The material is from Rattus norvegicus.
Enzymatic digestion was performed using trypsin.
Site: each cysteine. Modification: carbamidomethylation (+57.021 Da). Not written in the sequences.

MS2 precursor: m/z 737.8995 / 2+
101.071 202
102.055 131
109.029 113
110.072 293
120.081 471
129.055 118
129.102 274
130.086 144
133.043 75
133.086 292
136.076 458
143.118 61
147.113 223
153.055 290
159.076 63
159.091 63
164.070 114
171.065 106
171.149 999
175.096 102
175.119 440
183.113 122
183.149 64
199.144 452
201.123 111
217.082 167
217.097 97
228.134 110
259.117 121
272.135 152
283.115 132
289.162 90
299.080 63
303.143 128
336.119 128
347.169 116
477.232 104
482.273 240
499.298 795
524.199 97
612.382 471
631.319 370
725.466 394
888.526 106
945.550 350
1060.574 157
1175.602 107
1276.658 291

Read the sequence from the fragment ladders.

The precursor has m/z 737.8995 and charge 2+, which gives a neutral mass of 1473.784 Da.

The y series is read from the C-terminus and starts from water plus a proton (19.018):
y1 175.119: +156.101 = R
y2 289.162: +114.043 = N
y4 499.298: +210.136 = possibly L/I + P
y5 612.382: +113.084 = L/I
y6 725.466: +113.084 = L/I
y7 888.526: +163.060 = Y
y8 945.550: +57.024 = G
y9 1060.574: +115.024 = D
y10 1175.602: +115.028 = D
y11 1276.658: +101.056 = T
Intact peptide (MH+) less the final y ion: 198.13 = a mass that would fit V + V

From these steps alone: <198.13>TDDGYLL<210.136>NR. Mass does not tell L from I, so L stands for either.

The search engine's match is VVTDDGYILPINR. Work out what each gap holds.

VV weighs 198.137, for the gap of 198.13.
PI weighs 210.137, for the gap of 210.136.
The peptide's calculated mass is 1473.783 Da.

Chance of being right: 99%
Marked peaks:
| m/z | ion |
|---|---|
| 136.08 | immonium Y |
| 171.15 | a_2+ |
| 175.12 | y_1+ |
| 183.11 | internal VT-H2O |
| 199.14 | b_2+ |
| 201.12 | internal VT |
| 217.08 | internal TD |
| 228.13 | internal IN |
| 272.14 | y_2-NH3+ |
| 289.16 | y_2+ |
| 336.12 | internal DGY |
| 482.27 | y_4-NH3+ |
| 499.30 | y_4+ |
| 612.38 | y_5+ |
| 725.47 | y_6+ |
| 888.53 | y_7+ |
| 945.55 | y_8+ |
| 1060.57 | y_9+ |
| 1175.60 | y_10+ |
| 1276.66 | y_11+ |